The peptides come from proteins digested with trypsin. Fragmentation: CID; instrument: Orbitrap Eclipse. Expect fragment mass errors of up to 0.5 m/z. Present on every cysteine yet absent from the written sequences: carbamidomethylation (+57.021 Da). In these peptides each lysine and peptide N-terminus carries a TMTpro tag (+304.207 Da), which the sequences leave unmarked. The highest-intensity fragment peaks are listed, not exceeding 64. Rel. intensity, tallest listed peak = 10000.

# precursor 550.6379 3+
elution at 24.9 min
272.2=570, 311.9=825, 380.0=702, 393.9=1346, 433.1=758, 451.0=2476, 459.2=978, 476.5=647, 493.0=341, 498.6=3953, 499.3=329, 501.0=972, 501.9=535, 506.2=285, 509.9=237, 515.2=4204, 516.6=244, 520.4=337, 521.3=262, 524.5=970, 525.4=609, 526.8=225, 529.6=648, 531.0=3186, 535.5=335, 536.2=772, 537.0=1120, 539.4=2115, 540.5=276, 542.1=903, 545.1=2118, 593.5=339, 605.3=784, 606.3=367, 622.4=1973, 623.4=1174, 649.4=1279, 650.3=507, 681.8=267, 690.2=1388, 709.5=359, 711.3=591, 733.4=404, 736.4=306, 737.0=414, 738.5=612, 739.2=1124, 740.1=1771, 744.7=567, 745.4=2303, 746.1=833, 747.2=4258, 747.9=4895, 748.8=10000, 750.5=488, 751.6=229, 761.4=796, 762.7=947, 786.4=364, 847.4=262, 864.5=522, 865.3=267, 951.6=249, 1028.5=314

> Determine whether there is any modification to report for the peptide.
None to report.

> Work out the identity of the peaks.
272.2,y2
622.4,y5
311.9,y5 2+
750.5,y6
864.5,y7
501.0,y8 2+
593.5,y10 2+
536.2,b2
649.4,b3
786.4,b4
393.9,b4 2+
451.0,b5 2+
1028.5,b6
515.2,b6 2+
690.2,b9 2+
738.5,b10 2+
650.3,b3 iso1
751.6,y6 iso1
865.3,y7 iso1

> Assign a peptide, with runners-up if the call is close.
CALHNQPPRPR (confidence 99%)

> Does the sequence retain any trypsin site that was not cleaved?
None present.

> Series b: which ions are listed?
b2, b3, b4, b5, b6, b9 and b10.

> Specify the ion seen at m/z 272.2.
You are looking at y2 at m/z 272.2, which corresponds to the last 2 residues (PR), charge 1+.